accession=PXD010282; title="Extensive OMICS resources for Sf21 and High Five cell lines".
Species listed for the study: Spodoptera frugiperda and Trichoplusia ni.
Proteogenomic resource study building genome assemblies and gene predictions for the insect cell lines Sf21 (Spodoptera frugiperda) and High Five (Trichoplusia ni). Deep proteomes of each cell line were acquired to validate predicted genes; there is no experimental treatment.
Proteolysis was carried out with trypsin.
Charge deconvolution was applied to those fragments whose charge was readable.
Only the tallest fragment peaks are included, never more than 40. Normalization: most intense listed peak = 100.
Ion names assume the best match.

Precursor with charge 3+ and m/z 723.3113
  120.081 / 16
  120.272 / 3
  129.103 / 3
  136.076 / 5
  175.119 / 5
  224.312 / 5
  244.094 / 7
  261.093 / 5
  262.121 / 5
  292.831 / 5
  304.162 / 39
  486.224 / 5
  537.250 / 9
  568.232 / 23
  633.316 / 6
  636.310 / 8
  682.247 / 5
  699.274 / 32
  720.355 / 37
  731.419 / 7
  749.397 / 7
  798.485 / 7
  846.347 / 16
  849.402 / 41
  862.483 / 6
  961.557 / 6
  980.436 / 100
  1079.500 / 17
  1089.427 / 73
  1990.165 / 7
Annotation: 175.119 is y1; 304.162 is y2; 633.316 is y5; 720.355 is y6; 849.402 is y7; 980.436 is y8; 1079.500 is y9; 568.232 is b5; 699.274 is b6; 846.347 is b7; 1089.427 is b9; 682.247 is b6-NH3; 244.094 is internal NE; 261.093 is internal ME; 262.121 is internal FN; 120.081 is Imm-F
What it could be: {"HMGNQMFNEVMESTLDER": "firm"}
Chemical formula: C88H138N26O32S3; Protein: ArfGAP with SH3 domain, ANK repeat and PH domain-containing protein isoform X1 (LOC113496317, A0A7E5VSN5); Organism: Trichoplusia ni